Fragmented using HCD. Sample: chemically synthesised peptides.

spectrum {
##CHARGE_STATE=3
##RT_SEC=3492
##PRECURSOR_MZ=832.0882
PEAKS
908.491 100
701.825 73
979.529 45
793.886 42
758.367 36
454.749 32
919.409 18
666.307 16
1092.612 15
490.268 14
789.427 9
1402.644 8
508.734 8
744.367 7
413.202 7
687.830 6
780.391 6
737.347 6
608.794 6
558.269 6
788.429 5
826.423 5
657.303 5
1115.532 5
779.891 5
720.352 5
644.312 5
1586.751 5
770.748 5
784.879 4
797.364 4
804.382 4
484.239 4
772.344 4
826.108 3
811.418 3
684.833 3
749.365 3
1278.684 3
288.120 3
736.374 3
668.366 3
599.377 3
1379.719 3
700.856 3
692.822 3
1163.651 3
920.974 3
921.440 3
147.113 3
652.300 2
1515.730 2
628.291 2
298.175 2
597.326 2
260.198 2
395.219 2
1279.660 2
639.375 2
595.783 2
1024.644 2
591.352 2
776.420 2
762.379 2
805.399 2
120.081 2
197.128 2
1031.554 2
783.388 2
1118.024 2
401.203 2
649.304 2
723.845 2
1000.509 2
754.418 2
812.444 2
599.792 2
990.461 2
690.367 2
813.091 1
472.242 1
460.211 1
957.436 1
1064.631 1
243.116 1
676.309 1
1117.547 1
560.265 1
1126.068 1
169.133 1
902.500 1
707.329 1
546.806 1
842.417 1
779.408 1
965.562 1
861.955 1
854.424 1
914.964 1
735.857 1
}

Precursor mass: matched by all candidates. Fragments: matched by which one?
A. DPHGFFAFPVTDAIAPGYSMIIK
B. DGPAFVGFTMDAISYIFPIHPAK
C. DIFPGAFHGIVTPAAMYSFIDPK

Candidate A. The b and y ions that match come to 32 for A, 2 for B and 3 for C.

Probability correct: 95%
Marked peaks: immonium F (120.081), y1 (147.113), internal PV-CO (169.133), internal PV (197.128), y2 (260.198), internal TDA (288.120), internal PVT (298.175), internal TDAI (401.203), internal PVTD (413.202), y8²⁺ (454.749), b8²⁺ (460.211), internal PVTDA (484.239), y9²⁺ (490.268), b9²⁺ (508.734), y10²⁺ (546.806), b10²⁺ (558.269), y5 (591.352), internal PVTDAI (597.326), b11-H2O²⁺ (599.792), b11²⁺ (608.794), internal PGYSMI (649.304), b12-H2O²⁺ (657.303), b12²⁺ (666.307), y13²⁺ (690.367), b13-H2O²⁺ (692.822), b13²⁺ (701.825), b14-H2O²⁺ (749.365), y6 (754.418), b14²⁺ (758.367), b7 (772.344), b15-H2O²⁺ (784.879), y15²⁺ (788.429), b15²⁺ (793.886), b16²⁺ (842.417), y16²⁺ (861.955), y8 (908.491), b8 (919.409), y9 (979.529), y10 (1092.612), b10 (1115.532), b21²⁺ (1118.024), y11 (1163.651), y12 (1278.684), y13 (1379.719), b13 (1402.644), b14 (1515.730), b15 (1586.751)